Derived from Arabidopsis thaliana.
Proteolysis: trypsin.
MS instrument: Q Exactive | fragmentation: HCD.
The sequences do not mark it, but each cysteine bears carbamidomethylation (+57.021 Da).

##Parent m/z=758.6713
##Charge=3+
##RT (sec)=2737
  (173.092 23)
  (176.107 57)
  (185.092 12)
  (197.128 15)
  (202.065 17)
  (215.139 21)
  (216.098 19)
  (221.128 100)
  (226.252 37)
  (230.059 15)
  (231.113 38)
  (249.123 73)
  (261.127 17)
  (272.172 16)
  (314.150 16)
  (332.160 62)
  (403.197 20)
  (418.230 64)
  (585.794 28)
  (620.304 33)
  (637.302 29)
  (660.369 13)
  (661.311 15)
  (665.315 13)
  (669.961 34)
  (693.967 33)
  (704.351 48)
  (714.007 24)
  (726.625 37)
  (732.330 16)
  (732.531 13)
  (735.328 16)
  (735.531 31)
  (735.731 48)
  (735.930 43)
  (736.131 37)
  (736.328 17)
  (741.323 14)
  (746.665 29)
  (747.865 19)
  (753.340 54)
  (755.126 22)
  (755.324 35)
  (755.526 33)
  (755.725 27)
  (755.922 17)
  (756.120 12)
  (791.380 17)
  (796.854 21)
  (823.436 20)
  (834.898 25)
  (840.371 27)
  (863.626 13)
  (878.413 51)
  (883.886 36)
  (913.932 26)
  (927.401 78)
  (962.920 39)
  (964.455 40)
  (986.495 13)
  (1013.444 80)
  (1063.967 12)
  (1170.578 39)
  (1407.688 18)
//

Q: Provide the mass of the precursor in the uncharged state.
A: 2272.992 Da, calculated as (m/z − 1.00728) × 3.

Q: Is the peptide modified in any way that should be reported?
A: Yes, this peptide has phosphorylation on S11.

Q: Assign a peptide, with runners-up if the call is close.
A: FTTASSSSPAS[Phospho]PSYYNKPSSK, 99%

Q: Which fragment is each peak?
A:
* 418.230 = y4
* 660.369 = y6
* 823.436 = y7
* 986.495 = y8
* 1170.578 = y10
* 585.794 = y10++
* 753.340 = y13++
* 796.854 = y14++
* 840.371 = y15++
* 883.886 = y16++
* 927.401 = y17++
* 962.920 = y18++
* 1013.444 = y19++
* 1063.967 = y20++
* 249.123 = b2
* 620.304 = y11-H3PO4++
* 1407.688 = y13-H3PO4
* 704.351 = y13-H3PO4++
* 747.865 = y14-H3PO4++
* 791.380 = y15-H3PO4++
* 834.898 = y16-H3PO4++
* 878.413 = y17-H3PO4++
* 913.932 = y18-H3PO4++
* 964.455 = y19-H3PO4++
* 231.113 = b2-H2O
* 332.160 = b3-H2O
* 403.197 = b4-H2O
* 221.128 = a2
* 173.092 = internal-TA
* 185.092 = internal-SP